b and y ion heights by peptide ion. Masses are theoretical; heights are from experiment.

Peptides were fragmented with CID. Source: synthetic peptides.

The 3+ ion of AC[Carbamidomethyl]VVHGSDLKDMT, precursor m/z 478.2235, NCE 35
232.075 23 b2
284.139 5 b5²⁺
331.143 7 b3
356.166 4 b7²⁺
405.189 2 y7²⁺
413.679 11 b8²⁺
430.212 3 b4
433.700 4 y8²⁺
470.221 7 b9²⁺
494.228 5 y4
502.229 23 y9²⁺
534.269 2 b10²⁺
551.763 30 y10²⁺
567.271 3 b5
591.782 22 b11²⁺
601.298 100 y11²⁺
607.312 7 y5
657.302 41 b12²⁺
681.313 34 y12²⁺
722.339 4 y6
826.351 2 b8
866.392 6 y8
939.435 2 b9

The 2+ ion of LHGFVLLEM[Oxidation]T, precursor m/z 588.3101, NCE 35
251.150 8 b2
267.101 19 y2
277.658 1 b5²⁺
308.172 2 b3
390.742 3 b7²⁺
396.144 29 y3
455.240 12 b4
509.228 40 y4
528.781 95 b9²⁺
531.768 8 y9²⁺
554.309 39 b5
622.312 24 y5
667.393 66 b6
721.380 6 y6
780.477 100 b7
909.519 58 b8
925.470 4 y8
1056.555 8 b9

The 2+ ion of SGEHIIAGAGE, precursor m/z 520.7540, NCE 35
148.060 2 y1
205.082 38 y2
276.119 6 y3
333.140 21 y4
383.198 2 b8²⁺
404.178 49 y5
411.162 4 b4
418.717 9 b9²⁺
447.227 12 b10²⁺
448.727 4 y9²⁺
477.238 4 y10²⁺
630.346 2 y7
637.330 49 b6
708.367 43 b7
765.389 16 b8
767.405 1 y8
836.426 100 b9
893.448 30 b10

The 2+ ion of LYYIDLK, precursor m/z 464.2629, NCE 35
260.197 14 y2
277.155 30 b2
375.224 2 y3
440.218 4 b3
488.308 7 y4
553.302 1 b4
651.371 100 y5
668.329 13 b5
814.435 6 y6

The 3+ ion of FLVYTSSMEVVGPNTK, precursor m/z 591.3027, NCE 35
261.160 100 b2
360.228 44 b3
459.256 12 y4
487.752 25 y9²⁺
516.278 38 y5
523.292 19 b4
531.268 6 y10²⁺
574.784 31 y11²⁺
615.346 19 y6
624.339 19 b5
706.840 12 y13²⁺
714.414 12 y7
756.374 50 y14²⁺
798.403 6 b7
843.457 6 y8
1058.486 19 b9
1157.555 25 b10

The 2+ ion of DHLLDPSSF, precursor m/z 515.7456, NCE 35
166.086 51 y1
253.118 76 y2
340.150 3 y3
346.174 2 b6²⁺
366.177 5 b3
433.206 81 b8²⁺
437.203 85 y4
458.232 5 y8²⁺
479.261 44 b4
552.230 39 y5
594.288 100 b5
665.314 5 y6
691.341 7 b6
778.373 88 b7
865.405 88 b8

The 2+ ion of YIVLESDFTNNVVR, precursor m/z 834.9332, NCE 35
274.187 9 y2
277.155 17 b2
373.256 11 y3
376.223 26 b3
487.299 15 y4
489.307 17 b4
526.262 2 y9²⁺
590.783 13 y10²⁺
601.342 52 y5
618.350 35 b5
647.325 17 y11²⁺
696.859 39 y12²⁺
702.389 78 y6
705.382 15 b6
753.402 7 y13²⁺
820.409 46 b7
849.458 46 y7
964.485 33 y8
967.477 39 b8
1051.517 100 y9
1068.525 26 b9
1180.559 57 y10
1182.568 20 b10
1293.643 43 y11
1296.611 11 b11
1392.712 20 y12
1395.679 15 b12
1494.747 20 b13

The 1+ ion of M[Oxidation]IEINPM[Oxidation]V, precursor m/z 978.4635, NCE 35
362.174 91 y3
390.169 26 b3
476.217 47 y4
503.253 20 b4
589.301 18 y5
617.296 100 b5
714.349 5 b6
718.344 9 y6
861.384 31 b7

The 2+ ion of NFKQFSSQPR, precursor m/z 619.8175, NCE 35
262.119 8 b2
272.172 12 y2
390.214 6 b3
400.230 5 y3
425.214 1 y7²⁺
484.235 6 b8²⁺
487.262 11 y4
489.262 65 y8²⁺
518.272 21 b4
562.796 14 y9²⁺
574.294 32 y5
665.341 6 b5
721.363 73 y6
752.373 2 b6
839.405 2 b7
849.421 100 y7
967.463 8 b8
977.516 17 y8
1064.516 1 b9

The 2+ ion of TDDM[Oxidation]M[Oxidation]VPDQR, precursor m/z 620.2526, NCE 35
303.178 22 y2
332.109 1 b3
418.204 3 y3
454.702 2 y7²⁺
479.144 2 b4
512.215 10 y8²⁺
515.257 100 y4
614.326 4 y5
725.248 47 b6
761.361 4 y6
822.301 1 b7
908.396 2 y7
937.328 9 b8
1023.423 2 y8
1065.386 2 b9

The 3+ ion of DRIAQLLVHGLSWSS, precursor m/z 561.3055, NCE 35
193.082 2 y2
466.193 3 y4
523.809 1 b9²⁺
549.801 100 y10²⁺
552.320 3 b10²⁺
608.862 9 b11²⁺
652.378 4 b12²⁺
745.417 28 b13²⁺
788.933 46 b14²⁺
1297.690 2 y12

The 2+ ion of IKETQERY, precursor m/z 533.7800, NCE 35
242.186 15 b2
338.182 7 y2
371.229 11 b3
443.243 16 b7²⁺
467.225 7 y3
472.277 2 b4
477.238 58 y7²⁺
595.283 7 y4
600.335 2 b5
696.331 29 y5
729.378 3 b6
825.374 100 y6
953.469 1 y7

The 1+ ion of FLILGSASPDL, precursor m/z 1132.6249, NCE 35
344.182 6 y3
374.244 5 b3
431.214 7 y4
487.328 1 b4
544.349 6 b5
589.283 10 y6
631.381 11 b6
646.304 28 y7
702.419 25 b7
759.388 33 y8
789.451 100 b8
872.472 16 y9
886.503 6 b9
1001.530 25 b10

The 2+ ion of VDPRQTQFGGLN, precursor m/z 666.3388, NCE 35
215.103 1 b2
246.145 1 y2
303.166 1 y3
360.188 4 y4
468.257 2 b4
486.749 2 b8²⁺
507.256 13 y5
515.259 2 b9²⁺
543.770 15 b10²⁺
559.291 100 y10²⁺
596.315 4 b5
600.312 72 b11²⁺
616.805 2 y11²⁺
635.315 5 y6
697.363 4 b6
736.362 2 y7
825.421 19 b7
864.421 3 y8
972.490 14 b8
1029.511 5 b9
1086.533 5 b10
1117.575 4 y10